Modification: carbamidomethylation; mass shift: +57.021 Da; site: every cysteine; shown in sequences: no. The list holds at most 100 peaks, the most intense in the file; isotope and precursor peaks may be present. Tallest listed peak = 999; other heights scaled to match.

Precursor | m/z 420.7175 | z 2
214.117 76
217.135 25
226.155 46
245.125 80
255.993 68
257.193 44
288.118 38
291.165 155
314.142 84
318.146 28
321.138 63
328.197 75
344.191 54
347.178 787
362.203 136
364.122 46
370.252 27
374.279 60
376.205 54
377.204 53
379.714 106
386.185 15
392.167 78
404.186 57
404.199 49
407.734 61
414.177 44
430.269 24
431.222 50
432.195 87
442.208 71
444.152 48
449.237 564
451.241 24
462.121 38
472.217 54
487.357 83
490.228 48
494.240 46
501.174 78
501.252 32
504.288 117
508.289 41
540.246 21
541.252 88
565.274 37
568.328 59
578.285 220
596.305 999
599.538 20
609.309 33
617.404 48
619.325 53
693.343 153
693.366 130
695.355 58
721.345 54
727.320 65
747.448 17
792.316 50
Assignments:
mz,ion
291.165,y3 +SGK
362.203,y4 +A
449.237,y5 +S
596.305,y6 +F
693.366,y7 +P
347.178,y7++
245.125,b2 +FP
344.191,y4-H2O
431.222,y5-H2O
578.285,y6-H2O
217.135,a2
490.228,int(PFSAS)
Leading candidate: FPFSASGK (confidence 0.99)
Mods: none; Calculated monoisotopic mass: 839.4178 Da; Backbone bonds with an ion: 5 of 7; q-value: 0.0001; Stretches of unproven order: S6-K8

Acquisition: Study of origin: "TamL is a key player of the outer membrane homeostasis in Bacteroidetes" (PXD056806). Sample source (organism): Flavobacterium johnsoniae. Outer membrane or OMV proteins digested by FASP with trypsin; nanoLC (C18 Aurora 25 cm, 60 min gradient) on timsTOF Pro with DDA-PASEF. The sample: medium: CYE medium. enzyme=trypsin. Run on timsTOF Pro.